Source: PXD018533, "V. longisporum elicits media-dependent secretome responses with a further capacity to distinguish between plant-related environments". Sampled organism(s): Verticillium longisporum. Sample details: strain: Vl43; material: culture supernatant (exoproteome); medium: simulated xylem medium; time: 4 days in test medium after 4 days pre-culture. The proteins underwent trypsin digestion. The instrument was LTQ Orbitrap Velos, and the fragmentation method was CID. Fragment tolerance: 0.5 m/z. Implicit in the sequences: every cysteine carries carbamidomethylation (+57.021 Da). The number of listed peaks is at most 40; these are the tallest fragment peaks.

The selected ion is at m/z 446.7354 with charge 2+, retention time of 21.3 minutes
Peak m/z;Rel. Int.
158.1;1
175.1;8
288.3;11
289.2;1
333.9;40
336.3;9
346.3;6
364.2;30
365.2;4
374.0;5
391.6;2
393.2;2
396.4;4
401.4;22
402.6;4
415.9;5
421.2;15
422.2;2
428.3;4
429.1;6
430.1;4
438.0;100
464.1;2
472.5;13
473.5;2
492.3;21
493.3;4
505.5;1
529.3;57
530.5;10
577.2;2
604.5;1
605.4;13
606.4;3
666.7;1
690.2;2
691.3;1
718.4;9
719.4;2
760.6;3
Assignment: [Gln->pyro-Glu]-QDHGALIR
Match probability: 99%
Modifications: cyclisation to pyroglutamate on the N-terminus
Chemical formula: C38H61N13O12
Theoretical neutral mass: 891.4563 Da
Cleavages seen: 6 of 7
Annotated peaks: {"precursor-H2O++": 438.0, "y5": 529.3, "y6++": 333.9, "b3": 364.2, "y3": 401.4, "b5": 492.3, "b4": 421.2, "b6": 605.4, "y4": 472.5, "y2": 288.3, "y5 13C": 530.5, "a3": 336.3, "b7": 718.4, "y1": 175.1, "b3-H2O": 346.3, "b5 13C": 493.3, "y3 13C": 402.6, "b3 13C": 365.2, "b6 13C": 606.4, "b4 13C": 422.2, "y4 13C": 473.5, "b7 13C": 719.4}